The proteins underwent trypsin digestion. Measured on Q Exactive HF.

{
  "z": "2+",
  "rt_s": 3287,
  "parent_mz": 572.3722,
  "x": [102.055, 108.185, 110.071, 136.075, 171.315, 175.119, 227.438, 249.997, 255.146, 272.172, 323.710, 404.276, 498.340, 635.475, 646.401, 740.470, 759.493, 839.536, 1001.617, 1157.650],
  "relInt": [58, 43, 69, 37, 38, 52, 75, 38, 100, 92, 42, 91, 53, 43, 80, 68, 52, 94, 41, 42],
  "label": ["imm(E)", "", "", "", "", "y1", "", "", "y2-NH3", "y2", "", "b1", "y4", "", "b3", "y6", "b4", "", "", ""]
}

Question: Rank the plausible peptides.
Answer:
1. [iTRAQ8plex]-VLELIPR	high, 95%

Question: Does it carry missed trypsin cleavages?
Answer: No.